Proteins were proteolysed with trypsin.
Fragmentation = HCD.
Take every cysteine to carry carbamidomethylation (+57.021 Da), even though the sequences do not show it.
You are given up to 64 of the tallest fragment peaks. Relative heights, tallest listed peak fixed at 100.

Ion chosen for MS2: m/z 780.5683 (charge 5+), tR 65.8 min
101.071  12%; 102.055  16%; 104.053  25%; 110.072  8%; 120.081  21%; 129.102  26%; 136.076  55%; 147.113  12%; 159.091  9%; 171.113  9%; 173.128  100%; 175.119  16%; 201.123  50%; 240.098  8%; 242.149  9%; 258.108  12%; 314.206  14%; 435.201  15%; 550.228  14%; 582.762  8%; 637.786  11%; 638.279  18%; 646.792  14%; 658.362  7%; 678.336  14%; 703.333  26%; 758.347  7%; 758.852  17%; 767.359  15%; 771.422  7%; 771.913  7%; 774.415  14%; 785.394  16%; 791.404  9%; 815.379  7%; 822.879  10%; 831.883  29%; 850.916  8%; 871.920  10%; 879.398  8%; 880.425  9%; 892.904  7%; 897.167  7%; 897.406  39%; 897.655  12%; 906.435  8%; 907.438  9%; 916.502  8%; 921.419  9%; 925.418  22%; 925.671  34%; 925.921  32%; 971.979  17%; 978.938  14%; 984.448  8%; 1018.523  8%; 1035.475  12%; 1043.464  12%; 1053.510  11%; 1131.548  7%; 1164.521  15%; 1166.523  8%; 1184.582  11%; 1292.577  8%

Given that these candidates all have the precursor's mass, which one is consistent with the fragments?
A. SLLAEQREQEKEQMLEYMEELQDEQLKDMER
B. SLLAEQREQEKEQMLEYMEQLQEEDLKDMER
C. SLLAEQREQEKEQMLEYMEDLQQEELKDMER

Answer: B
Matched b and y ion counts: 17 for A, 23 for B and 17 for C.

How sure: 0.99
What each peak is: Imm-Q at 101.071; Imm-E at 102.055; Imm-M at 104.053; Imm-Y at 136.076; a2+ at 173.128; y1+ at 175.119; b2+ at 201.123; internal EQ-H2O at 240.098; internal QL at 242.149; internal EQ at 258.108; b3+ at 314.206; y3+ at 435.201; y4+ at 550.228; y9++ at 582.762; y10-H2O++ at 637.786; y10-NH3++ at 638.279; y10++ at 646.792; y11++ at 703.333; y12-NH3++ at 758.852; y12++ at 767.359; b13++ at 785.394; y6+ at 791.404; y13-H2O++ at 822.879; y13++ at 831.883; b14++ at 850.916; y14++ at 897.406; y7+ at 906.435; y7+ M+1 at 907.438; b16++ at 971.979; y15++ at 978.938; y8+ at 1035.475; y16++ at 1043.464; b17++ at 1053.510; y9+ at 1164.521; b10+ at 1184.582; y10+ at 1292.577